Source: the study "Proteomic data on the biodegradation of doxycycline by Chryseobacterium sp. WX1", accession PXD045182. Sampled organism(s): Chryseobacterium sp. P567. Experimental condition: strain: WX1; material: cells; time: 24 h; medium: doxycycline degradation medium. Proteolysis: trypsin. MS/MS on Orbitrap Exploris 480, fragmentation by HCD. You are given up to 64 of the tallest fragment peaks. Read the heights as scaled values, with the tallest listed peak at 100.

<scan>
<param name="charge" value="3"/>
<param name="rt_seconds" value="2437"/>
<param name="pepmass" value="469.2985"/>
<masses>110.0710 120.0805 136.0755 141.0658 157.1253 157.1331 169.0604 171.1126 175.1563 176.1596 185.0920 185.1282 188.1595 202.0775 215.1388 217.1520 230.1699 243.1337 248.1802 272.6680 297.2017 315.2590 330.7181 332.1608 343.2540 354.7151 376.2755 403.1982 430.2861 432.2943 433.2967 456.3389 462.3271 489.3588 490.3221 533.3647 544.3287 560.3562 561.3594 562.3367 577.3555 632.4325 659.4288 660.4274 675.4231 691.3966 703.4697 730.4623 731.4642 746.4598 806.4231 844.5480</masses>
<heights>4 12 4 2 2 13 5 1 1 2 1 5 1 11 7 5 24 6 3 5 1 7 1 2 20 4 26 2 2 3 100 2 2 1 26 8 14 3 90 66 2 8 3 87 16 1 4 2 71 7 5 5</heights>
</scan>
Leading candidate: [TMT6plex]-IFAVALEGK[TMT6plex] 99%
Calculated monoisotopic mass: 1404.8746 Da
Mass error: -0.7 ppm
Share of listed intensity explained: 90%
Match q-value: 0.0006
Neutral mass: 1404.874 Da
Residues the ladder does not order: none
Fragment matches: 120.0805 = F immonium; 157.1331 = int. AL-CO; 171.1126 = int. AV; 185.1282 = int. AL; 215.1388 = int. LE-CO; 217.1520 = y2++; 230.1699 = whole tag; 243.1337 = int. LE; 272.6680 = y3-H2O++; 315.2590 = a1; 343.2540 = b1; 376.2755 = y1; 433.2967 = y2; 462.3271 = a2; 490.3221 = b2; 533.3647 = a3; 544.3287 = y3-H2O; 561.3594 = b3; 562.3367 = y3; 632.4325 = a4; 660.4274 = b4; 675.4231 = y4; 703.4697 = a5; 731.4642 = b5; 746.4598 = y5; 844.5480 = b6